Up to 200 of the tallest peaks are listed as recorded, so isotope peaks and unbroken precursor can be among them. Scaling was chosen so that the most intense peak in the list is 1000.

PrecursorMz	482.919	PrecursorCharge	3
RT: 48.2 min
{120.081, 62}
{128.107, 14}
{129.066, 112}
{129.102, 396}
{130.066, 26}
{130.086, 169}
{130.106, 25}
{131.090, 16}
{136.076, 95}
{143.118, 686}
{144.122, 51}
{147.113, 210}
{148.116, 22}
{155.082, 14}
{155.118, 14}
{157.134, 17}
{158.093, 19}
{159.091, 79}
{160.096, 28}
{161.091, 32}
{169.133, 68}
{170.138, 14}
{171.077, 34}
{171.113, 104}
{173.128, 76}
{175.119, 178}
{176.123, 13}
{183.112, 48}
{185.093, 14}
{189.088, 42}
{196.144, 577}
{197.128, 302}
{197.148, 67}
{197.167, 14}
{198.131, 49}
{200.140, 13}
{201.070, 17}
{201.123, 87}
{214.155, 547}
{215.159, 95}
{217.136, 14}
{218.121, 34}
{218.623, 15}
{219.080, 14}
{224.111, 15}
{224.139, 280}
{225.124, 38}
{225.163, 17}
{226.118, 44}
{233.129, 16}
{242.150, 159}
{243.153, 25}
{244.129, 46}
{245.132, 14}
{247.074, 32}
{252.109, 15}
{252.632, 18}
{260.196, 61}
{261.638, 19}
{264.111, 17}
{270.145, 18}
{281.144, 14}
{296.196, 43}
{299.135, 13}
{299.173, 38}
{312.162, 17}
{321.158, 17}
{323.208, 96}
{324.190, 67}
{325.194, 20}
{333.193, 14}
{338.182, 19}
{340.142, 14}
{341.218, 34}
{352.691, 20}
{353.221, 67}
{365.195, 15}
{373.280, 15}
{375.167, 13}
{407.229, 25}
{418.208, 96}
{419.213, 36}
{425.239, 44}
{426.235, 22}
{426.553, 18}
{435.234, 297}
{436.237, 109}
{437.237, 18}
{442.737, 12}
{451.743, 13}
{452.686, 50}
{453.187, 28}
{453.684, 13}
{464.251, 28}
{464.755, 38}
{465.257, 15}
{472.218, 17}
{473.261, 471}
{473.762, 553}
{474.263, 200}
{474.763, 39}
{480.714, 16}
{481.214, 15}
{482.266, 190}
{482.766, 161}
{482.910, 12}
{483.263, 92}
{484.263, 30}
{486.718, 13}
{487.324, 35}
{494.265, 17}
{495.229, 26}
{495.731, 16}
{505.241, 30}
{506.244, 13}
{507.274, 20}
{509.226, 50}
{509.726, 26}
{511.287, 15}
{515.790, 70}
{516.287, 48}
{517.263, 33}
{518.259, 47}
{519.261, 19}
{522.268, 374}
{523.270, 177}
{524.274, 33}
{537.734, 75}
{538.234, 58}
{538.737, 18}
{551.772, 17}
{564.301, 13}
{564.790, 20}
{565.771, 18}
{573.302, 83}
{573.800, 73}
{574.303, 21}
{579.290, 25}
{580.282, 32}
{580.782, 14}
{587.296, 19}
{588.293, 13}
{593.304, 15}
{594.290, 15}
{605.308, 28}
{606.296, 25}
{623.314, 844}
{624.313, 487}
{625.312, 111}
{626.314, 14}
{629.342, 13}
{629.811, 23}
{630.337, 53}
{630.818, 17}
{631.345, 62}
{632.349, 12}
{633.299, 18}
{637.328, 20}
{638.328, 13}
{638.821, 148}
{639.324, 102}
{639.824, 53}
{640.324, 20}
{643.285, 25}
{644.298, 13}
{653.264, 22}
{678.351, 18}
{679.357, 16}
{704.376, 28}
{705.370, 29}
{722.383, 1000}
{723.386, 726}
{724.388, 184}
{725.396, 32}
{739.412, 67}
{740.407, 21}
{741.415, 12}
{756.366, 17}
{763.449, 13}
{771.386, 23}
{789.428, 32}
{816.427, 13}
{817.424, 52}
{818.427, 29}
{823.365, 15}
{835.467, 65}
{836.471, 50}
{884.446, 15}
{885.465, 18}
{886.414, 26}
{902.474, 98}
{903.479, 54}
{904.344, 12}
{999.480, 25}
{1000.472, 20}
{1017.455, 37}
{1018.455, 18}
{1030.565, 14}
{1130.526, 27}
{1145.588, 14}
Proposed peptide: GLMDKYDHNLLK
How sure: secure
Elemental formula: C64H103N17O19S
Calculated mass: 1445.7337 Da
Intensity explained: 33%
Bonds covered: 10 of 11
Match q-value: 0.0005
Order not fixed by the main ion series: G1-L2
What each peak is: 147.113 y(1) +K, 260.196 y(2) +L, 373.280 y(3) +L, 487.324 y(4) +N, 739.412 y(6) +DH, 902.474 y(7) +Y, 451.743 y(7)^2+, 1030.565 y(8) +K, 515.790 y(8)^2+, 1145.588 y(9) +D, 573.302 y(9)^2+, 638.821 y(10)^2+ +M, 171.113 b(2) +GL, 823.365 b(7), 480.714 b(8)^2+ +H, 537.734 b(9)^2+ +N, 129.102 y(1)-H2O, 130.086 y(1)-NH3, 722.383 y(6)-NH3, 442.737 y(7)-H2O^2+, 507.274 y(8)-NH3^2+, 564.301 y(9)-H2O^2+, 564.790 y(9)-NH3^2+, 629.811 y(10)-H2O^2+, 143.118 a(2), 341.218 int(NLL), 365.195 int(HNL), 375.167 int(MDK), 538.234 int(MDKY), 136.076 immonium Y, 130.106 y(1)-H2O 13C, 131.090 y(1)-NH3 13C, 144.122 a(2) 13C, 148.116 y(1) 13C, 481.214 b(8)^2+ 13C, 516.287 y(8)^2+ 13C, 573.800 y(9)^2+ 13C, 574.303 y(9)^2+ 13C2, 639.324 y(10)^2+ 13C, 639.824 y(10)^2+ 13C2, 640.324 y(10)^2+ 13C3, 723.386 y(6)-NH3 13C, 724.388 y(6)-NH3 13C2, 725.396 y(6)-NH3 13C3, 903.479 y(7) 13C

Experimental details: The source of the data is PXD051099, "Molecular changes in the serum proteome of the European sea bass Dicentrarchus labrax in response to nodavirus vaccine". The material is from Dicentrarchus labrax. Sample conditions: material: blood serum. The digest was prepared with trypsin. MS used: Orbitrap Exploris 480.